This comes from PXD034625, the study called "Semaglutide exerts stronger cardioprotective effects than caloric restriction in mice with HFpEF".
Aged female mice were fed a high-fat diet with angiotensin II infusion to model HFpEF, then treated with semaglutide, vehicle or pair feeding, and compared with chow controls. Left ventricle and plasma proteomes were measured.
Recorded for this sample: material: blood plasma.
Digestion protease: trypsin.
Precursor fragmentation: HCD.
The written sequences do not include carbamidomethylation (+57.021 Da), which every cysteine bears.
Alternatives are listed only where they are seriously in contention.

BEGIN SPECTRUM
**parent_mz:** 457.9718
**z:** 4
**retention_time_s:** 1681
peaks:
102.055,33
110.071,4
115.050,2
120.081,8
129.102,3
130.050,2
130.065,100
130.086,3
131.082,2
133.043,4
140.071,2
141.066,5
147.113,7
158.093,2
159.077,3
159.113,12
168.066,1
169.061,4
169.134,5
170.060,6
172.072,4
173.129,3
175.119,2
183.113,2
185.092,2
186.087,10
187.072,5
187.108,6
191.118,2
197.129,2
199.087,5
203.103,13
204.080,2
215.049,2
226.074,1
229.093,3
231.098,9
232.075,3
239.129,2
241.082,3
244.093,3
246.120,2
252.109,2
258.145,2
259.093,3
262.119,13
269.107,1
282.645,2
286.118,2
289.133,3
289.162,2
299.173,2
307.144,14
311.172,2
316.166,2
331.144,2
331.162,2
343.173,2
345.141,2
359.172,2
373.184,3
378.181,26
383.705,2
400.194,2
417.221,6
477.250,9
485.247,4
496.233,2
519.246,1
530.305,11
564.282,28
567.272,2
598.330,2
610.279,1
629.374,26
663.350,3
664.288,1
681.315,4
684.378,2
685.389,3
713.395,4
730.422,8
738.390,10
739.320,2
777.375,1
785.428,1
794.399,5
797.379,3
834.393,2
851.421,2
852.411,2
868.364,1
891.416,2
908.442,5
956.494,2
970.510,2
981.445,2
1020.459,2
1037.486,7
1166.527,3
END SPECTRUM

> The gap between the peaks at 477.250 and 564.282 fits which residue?
The interval measures 87.032 and matches serine (S), residue mass 87.032.

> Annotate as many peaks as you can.
147.113	y1 +K
307.144	y2 +C
378.181	y3 +A
477.250	y4 +V
239.129	y4^2
564.282	y5 +S
282.645	y5^2
663.350	y6 +V
186.087	b2 +AN
299.173	b3 +L
567.272	b5 +MH
681.315	b6 +N
794.399	b7 +L
851.421	b8 +G
908.442	b9 +G
1037.486	b10 +E
519.246	b10^2
1166.527	b11 +E
129.102	y1-H2O
130.086	y1-NH3
289.133	y2-H2O
169.061	b2-NH3
664.288	b6-NH3
777.375	b7-NH3
834.393	b8-NH3
891.416	b9-NH3
1020.459	b10-NH3
158.093	a2
244.093	int(GGE)
258.145	int(SVA)
331.144	int(VAC)
496.233	int(NLMH)
102.055	imm(E)
110.071	imm(H)
133.043	imm(C(cam))

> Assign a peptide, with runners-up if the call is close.
ANLMHNLGGEEVSVACK
Match confidence: confident, 99%
Runners-up: none in contention
Probably mixed in: TENGGWTVIQNR, charge 3, m/z 458.90; its peaks: y1 175.119, b2 231.098, y2 289.162, b3 345.141, y3 417.221, y4 530.305, y5 629.374, y6 730.422